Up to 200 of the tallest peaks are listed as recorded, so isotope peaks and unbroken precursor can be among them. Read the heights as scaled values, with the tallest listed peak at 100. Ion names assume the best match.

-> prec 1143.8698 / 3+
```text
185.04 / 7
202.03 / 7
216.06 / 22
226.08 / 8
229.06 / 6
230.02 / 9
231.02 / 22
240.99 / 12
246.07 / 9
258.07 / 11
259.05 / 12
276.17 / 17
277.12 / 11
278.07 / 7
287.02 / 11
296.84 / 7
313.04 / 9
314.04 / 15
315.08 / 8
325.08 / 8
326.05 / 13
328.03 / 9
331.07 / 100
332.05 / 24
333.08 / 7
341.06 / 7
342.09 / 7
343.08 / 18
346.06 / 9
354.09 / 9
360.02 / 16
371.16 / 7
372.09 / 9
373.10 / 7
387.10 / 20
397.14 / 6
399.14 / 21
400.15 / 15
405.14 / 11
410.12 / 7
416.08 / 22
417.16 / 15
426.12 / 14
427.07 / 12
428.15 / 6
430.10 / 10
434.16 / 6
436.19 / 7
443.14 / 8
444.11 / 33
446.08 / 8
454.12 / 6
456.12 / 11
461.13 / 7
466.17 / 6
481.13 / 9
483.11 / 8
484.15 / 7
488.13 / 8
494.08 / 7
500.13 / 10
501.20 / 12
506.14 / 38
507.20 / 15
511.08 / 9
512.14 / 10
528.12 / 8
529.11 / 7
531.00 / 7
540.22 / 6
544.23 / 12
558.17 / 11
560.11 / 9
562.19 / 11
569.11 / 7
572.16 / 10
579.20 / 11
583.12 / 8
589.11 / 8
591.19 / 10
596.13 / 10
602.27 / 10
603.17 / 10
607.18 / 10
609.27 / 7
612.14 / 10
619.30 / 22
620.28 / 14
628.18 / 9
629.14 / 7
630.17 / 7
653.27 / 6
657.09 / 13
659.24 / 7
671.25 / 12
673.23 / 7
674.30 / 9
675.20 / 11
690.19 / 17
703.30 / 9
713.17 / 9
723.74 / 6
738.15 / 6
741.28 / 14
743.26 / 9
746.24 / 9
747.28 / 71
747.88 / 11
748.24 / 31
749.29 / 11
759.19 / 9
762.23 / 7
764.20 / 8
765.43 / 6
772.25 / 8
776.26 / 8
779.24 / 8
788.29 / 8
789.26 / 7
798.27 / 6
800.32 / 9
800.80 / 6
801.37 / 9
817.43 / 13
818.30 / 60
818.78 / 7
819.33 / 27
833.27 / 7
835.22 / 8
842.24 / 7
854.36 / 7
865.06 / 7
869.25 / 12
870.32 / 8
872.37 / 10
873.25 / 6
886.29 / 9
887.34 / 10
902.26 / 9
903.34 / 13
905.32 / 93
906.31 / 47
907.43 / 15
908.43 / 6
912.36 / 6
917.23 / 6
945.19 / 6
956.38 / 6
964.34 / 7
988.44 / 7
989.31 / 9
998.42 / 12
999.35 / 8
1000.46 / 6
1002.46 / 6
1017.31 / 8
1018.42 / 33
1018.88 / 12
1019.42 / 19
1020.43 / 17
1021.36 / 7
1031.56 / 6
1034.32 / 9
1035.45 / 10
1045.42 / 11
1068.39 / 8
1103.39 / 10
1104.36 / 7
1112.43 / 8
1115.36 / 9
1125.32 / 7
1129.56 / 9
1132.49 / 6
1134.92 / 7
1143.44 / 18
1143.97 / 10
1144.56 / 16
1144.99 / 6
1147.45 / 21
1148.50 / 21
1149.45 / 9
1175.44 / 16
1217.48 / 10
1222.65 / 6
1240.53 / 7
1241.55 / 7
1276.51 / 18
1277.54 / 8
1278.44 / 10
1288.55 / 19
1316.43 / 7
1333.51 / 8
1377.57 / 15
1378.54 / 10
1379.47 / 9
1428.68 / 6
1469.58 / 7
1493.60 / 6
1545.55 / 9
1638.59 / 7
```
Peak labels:
331.07	b3
905.32	y9
747.28	y7
818.30	y8
906.31	y9 M+1
506.14	y4
1018.42	y10
444.11	b4
619.30	y5
216.06	b2
416.08	a4
1147.45	y11
387.10	y3-H2O
1276.51	y12
690.19	y6
276.17	y2
507.20	y4 M+1
314.04	b3-NH3
1377.57	y13
426.12	b4-H2O
259.05	y2-NH3
258.07	y2-H2O
579.20	a5
405.14	y3
887.34	y9-H2O
607.18	b5
1378.54	y13 M+1
313.04	b3-H2O
1034.32	b9
800.32	y8-H2O
589.11	b5-H2O
488.13	y4-H2O
854.36	b15(2+)
673.23	y6-NH3
1493.60	y27(2+)
Putative peptide: TNDLYLSNLDKETEADETTEEISAGALTEEK
Confidence: almost certain
Runners-up: nothing close
PTMs: none
Elemental formula: C143H229N35O62
Theoretical neutral mass: 3428.5842 Da
Intensity explained: 35%
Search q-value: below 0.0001
Protein: Protein serine/threonine phosphatase (Tery_3509, Q10YS5)
Location: 327-357
Neutral mass: 3428.588 Da
Residues whose order the peaks leave open: T1-N2, L6-L9, D10-A15, D16-T18, E30-K31

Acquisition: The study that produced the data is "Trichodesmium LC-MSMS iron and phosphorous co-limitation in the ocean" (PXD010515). Biological source: Trichodesmium erythraeum IMS101. Sample details: strain: IMS101. Digestion enzyme: trypsin. Recorded on Orbitrap Fusion. The fragment scans are low resolution (about ±0.5 m/z).